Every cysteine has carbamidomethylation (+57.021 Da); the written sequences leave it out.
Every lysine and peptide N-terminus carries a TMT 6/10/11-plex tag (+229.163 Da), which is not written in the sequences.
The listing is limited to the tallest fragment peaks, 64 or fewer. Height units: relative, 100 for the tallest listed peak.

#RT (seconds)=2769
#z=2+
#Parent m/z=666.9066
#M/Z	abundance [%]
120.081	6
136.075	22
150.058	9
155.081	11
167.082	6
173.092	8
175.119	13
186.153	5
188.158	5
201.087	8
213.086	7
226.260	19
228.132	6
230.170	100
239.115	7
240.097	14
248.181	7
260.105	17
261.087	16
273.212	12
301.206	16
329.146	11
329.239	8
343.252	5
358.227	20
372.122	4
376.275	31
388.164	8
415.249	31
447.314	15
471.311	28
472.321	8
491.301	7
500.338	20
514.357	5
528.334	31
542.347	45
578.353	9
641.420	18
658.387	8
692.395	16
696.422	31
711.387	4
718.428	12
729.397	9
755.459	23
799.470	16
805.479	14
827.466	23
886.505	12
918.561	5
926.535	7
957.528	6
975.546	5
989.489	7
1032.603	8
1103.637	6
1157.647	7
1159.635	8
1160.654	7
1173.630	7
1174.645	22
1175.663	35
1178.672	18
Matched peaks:
| m/z | ion |
|---|---|
| 230.170 | tag ion |
| 273.212 | a1 |
| 301.206 | b1 |
| 376.275 | y1 |
| 415.249 | b2 |
| 447.314 | y2 |
| 500.338 | a3 |
| 528.334 | b3 |
| 578.353 | y3 |
| 641.420 | b4 |
| 658.387 | precursor-NH3 2+ |
| 692.395 | y4 |
| 755.459 | b5 |
| 805.479 | y5 |
| 886.505 | b6 |
| 918.561 | y6 |
| 957.528 | b7 |
| 1032.603 | y7 |
Peptide candidates: {"ANLLNMAK": "99%"}
Theoretical neutral mass: 1331.8001 Da
Share of listed intensity explained: 40%
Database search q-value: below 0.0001
Observed mass: 1331.799 Da
Residues whose order the peaks leave open: none

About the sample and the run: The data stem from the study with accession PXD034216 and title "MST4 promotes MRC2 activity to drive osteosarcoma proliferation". The sample under study is from Homo sapiens. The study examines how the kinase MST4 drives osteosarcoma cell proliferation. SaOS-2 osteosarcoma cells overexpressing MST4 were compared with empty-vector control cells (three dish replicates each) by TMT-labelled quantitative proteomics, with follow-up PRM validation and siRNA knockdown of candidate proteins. Recorded for this sample: strain: SaOS-2; material: osteosarcoma cells; tmt mix: MST4 overexpression and empty vector control, three replicates each. Protease: trypsin. Instrument = Orbitrap Fusion; fragmentation = HCD.